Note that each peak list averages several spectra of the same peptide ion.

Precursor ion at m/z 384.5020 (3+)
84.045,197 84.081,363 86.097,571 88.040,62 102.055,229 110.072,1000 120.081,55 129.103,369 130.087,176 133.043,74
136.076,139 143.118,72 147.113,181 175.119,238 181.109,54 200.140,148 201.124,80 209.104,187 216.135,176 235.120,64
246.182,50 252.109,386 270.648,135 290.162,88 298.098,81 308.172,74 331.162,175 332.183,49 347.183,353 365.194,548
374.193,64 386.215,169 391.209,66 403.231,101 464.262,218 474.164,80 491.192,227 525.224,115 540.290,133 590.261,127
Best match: HNIVVC(cam)DS(ph)K
Match confidence: 99%
Monoisotopic mass: 1150.4842 Da
Share of listed intensity explained: 65%
Source protein: NADP-dependent malic enzyme (maeB, P76558)
What each peak is:
mz,ion
110.072,immonium H
86.097,immonium L/I
365.194,b(3)
252.109,b(2)
129.103,y(1)-H2O
84.081,immonium K-NH3
347.183,b(3)-H2O
491.192,y(4)-H3PO4
464.262,b(4)
147.113,y(1)
130.087,y(1)-NH3
216.135,y(2)-H3PO4
331.162,y(3)-H3PO4
590.261,y(5)-H3PO4
133.043,immonium C(cam)
88.040,immonium D

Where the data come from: The sample derives from Escherichia coli. For these spectra the fragmentation method was HCD.